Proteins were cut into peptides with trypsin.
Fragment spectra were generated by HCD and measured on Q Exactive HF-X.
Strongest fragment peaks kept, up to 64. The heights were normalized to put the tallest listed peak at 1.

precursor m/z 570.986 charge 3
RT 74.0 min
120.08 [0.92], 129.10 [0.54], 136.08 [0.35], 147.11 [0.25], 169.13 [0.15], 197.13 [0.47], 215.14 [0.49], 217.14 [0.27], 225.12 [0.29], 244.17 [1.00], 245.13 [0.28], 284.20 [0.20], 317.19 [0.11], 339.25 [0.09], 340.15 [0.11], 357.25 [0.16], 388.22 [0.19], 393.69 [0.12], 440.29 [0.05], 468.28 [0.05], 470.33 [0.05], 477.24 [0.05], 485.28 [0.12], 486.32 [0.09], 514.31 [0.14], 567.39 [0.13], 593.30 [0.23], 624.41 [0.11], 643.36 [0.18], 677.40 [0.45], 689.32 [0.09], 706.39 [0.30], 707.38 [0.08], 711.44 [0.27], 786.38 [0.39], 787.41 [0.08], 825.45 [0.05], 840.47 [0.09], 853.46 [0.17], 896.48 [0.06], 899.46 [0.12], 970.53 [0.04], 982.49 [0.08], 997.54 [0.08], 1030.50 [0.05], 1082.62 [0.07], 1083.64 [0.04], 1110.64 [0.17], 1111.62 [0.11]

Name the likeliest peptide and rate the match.
ELDPRIFESGPILPK
Conf.: 99%

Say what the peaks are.
147.11 is y1, 244.17 is y2, 357.25 is y3, 470.33 is y4, 567.39 is y5, 284.20 is y5^2+, 624.41 is y6, 711.44 is y7, 840.47 is y8, 677.40 is y12^2+, 129.10 is y1-H2O, 970.53 is y9-NH3, 1082.62 is y10-H2O, 225.12 is b2-H2O, 340.15 is b3-H2O, 593.30 is b5-H2O, 706.39 is b6-H2O, 707.38 is b6-NH3, 853.46 is b7-H2O, 982.49 is b8-H2O, 215.14 is a2, 514.31 is PRIF internal, 643.36 is PRIFE internal, 120.08 is immonium F

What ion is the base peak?
You are looking at y2 at m/z 244.17, which corresponds to the last 2 residues (PK), charge 1+.

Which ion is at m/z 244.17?
m/z: 244.17 | Ion: y2 | Description: the last 2 residues (PK), charge 1+

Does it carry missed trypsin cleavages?
The count is 1, after R5.